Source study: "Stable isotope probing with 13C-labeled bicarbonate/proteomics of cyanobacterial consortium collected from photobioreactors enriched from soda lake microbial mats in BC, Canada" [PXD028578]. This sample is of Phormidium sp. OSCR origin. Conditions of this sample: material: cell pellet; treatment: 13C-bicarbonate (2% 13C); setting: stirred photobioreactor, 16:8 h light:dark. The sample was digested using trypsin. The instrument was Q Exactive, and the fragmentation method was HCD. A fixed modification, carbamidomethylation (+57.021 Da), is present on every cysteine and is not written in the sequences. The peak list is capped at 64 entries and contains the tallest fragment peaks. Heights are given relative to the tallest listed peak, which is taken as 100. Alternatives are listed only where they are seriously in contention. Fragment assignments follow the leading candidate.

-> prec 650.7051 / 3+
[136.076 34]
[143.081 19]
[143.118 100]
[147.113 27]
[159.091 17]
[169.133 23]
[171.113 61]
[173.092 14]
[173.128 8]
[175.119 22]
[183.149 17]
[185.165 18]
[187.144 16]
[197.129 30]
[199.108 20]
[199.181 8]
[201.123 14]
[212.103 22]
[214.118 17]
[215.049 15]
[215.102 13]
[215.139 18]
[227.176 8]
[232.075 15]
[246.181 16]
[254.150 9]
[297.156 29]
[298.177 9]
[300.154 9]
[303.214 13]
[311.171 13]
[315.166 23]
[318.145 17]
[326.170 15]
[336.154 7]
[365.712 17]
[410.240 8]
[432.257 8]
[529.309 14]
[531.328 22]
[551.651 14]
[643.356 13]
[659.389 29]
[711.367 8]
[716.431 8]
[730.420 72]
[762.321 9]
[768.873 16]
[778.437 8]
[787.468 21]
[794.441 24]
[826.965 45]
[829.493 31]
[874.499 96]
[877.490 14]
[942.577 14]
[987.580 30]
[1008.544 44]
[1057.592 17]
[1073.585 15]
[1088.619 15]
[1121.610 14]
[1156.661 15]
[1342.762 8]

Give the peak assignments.
147.113 [y1 +K]; 303.214 [y2 +R]; 432.257 [y3 +E]; 531.328 [y4 +V]; 659.389 [y5 +Q]; 730.420 [y6 +A]; 365.712 [y6^2+]; 829.493 [y7 +V]; 942.577 [y8 +L]; 1057.592 [y9 +D]; 529.309 [y9^2+]; 1156.661 [y10 +V]; 1342.762 [y12 +SV]; 778.437 [y14^2+ +NV]; 826.965 [y15^2+ +P]; 551.651 [y15^3+]; 877.490 [y16^2+ +T]; 197.129 [b2 +VP]; 298.177 [b3 +T]; 794.441 [b8]; 1008.544 [b10 +VD]; 1121.610 [b11 +L]; 169.133 [a2]; 311.171 [int. PNV]

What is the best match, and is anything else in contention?
VPTPNVSVVDLVAQVERK - 0.99
Apparently also in the isolation window: AAATISANAATIVK, charge 2, m/z 651.38; its peaks: 143.081 [b2]; 214.118 [b3]; 246.181 [y2]; 315.166 [b4]; 716.431 [y7]; 787.468 [y8]; 874.499 [y9]; 987.580 [y10]